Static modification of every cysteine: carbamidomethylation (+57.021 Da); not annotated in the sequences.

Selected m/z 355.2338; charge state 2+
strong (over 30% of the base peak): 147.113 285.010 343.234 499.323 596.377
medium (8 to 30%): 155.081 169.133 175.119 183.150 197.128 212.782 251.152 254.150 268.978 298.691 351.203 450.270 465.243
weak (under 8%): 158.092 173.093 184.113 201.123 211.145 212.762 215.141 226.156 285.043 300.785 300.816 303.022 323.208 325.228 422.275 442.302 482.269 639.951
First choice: LPGVPVK
P(correct): 0.95
Close rivals: none
Mass error: -0.5 ppm; Intensity explained: 61%; Cleavages seen: 5 of 6; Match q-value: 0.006; Organism: Rattus norvegicus; Observed mass: 708.453 Da
Fragment ions:
  147.113 y1
  155.081 int. PG
  169.133 int. VP-CO
  183.150 a2
  197.128 int. VP
  211.145 b2
  254.150 int. PGV
  298.691 y6 2+
  343.234 y3
  351.203 int. PGVP
  442.302 y4
  450.270 int. PGVPV
  499.323 y5
  596.377 y6

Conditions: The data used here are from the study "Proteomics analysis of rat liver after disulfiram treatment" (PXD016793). The sample is from Rattus norvegicus. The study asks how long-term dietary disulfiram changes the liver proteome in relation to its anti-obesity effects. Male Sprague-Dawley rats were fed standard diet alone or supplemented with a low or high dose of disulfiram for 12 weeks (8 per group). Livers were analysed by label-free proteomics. Sample details: strain: Sprague-Dawley; material: liver; treatment: disulfiram; dose: 100 mg/kg body weight; medium: standard diet; time: 12 weeks. Protease used: trypsin. Instrument: Q Exactive, HCD.